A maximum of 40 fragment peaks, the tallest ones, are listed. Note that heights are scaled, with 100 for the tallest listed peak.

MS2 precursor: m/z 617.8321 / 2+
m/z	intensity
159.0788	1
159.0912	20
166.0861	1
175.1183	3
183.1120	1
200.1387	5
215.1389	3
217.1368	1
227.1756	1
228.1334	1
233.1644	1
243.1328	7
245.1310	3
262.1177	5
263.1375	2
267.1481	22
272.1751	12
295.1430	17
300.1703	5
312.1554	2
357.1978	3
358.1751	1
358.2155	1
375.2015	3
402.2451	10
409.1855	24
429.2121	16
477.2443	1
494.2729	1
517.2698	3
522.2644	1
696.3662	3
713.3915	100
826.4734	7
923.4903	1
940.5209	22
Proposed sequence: FFNIPVDNLR - 99%
Modifications: none | Elemental formula: C58H87N15O15 | Calculated monoisotopic mass: 1233.6506 Da | Matched intensity: 75% | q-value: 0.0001 | Protein match: Phosphoribosyl pyrophosphate synthase-associated protein 2 (PRPSAP2, O60256) | Taxon: Homo sapiens | Peptide ends: one end was not made by the enzyme | Stretches of unproven order: P5-V6, N8-L9
Explained peaks:
y1: 175.1183
int. NI-CO: 200.1387
int. NI: 228.1334
int. FN: 262.1177
a2: 267.1481
b2: 295.1430
int. PVD: 312.1554
y6²⁺: 357.1978
int. FNI: 375.2015
y3: 402.2451
b3: 409.1855
a4: 494.2729
y4: 517.2698
b4: 522.2644
y6-NH3: 696.3662
y6: 713.3915
y7: 826.4734
y8-NH3: 923.4903
y8: 940.5209

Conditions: Sample source (organism): Homo sapiens. The sample: strain: LS174T; material: colon epithelial cell line. Proteins were cut into peptides with trypsin. Run on Q Exactive. Fragment m/z values are singly charged equivalents where a charge could be assigned, and as recorded otherwise.